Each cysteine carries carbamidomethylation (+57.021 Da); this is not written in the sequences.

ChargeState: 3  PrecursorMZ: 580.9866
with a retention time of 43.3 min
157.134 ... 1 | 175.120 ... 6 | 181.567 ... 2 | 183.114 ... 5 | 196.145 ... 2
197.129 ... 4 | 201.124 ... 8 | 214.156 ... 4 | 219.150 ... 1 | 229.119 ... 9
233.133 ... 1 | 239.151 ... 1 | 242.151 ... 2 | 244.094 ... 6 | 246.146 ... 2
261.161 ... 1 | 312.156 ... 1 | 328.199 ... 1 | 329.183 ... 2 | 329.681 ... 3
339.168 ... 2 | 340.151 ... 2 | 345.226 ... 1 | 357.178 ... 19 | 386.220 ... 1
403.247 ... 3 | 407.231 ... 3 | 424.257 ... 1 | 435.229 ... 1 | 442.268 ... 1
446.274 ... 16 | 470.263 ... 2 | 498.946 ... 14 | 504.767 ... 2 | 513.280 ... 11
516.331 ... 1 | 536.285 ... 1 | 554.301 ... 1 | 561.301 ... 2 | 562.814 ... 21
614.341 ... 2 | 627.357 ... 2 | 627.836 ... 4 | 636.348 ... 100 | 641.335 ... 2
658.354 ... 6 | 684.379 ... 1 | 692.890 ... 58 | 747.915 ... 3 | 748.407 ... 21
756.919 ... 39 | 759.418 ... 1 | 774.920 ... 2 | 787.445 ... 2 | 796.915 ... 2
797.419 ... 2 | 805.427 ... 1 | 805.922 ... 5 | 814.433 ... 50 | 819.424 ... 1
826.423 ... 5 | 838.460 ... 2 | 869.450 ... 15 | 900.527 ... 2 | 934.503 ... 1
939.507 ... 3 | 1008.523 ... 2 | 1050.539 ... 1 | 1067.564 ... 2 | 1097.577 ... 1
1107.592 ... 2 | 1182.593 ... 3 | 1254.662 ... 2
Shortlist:
#1 LDQIFVRPNPDTK(+42.01)R | 0.99
Formula: C77H125N23O23
Monoisotopic mass: 1739.9319 Da
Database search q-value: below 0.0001
Protein: FACT complex subunit SPT16 (SPT16, P32558)
Measured neutral mass: 1739.938 Da
Peak assignments: y10++ = 636.348; y11++ = 692.890; y13++ = 814.433; y12++ = 756.919; y9++ = 562.814; y12-NH3++ = 748.407; b3 = 357.178; y3 = 446.274; y7 = 869.450; y8++ = 513.280; b2 = 229.119; a2 = 201.124; int. DQ = 244.094; y5 = 658.354; y1 = 175.120; y13-NH3++ = 805.922; int. QI-CO = 214.156; y10-NH3++ = 627.836; int. FVR = 403.247; y12-H2O++ = 747.915; y5++ = 329.681; y8-NH3++ = 504.767; a3 = 329.183; b3-H2O = 339.168; b13-H2O++ = 774.920; y8-NH3 = 1008.523; y4 = 561.301; b4 = 470.263; y9-NH3 = 1107.592; int. QI = 242.151; y10-NH3 = 1254.662; b3-NH3 = 340.151; int. IFVR = 516.331; y13-H2O++ = 805.427; y9-NH3++ = 554.301; a4 = 442.268; y7++ = 435.229; int. IF = 261.161; y11-NH3++ = 684.379; y2-NH3 = 328.199; y2 = 345.226

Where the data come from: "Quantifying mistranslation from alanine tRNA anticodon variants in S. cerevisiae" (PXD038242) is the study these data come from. Sampled organism(s): Saccharomyces cerevisiae. Recorded for this sample: material: cells; medium: medium lacking leucine and uracil. Cleavage enzyme: trypsin. Run on Orbitrap Eclipse, fragmented with HCD.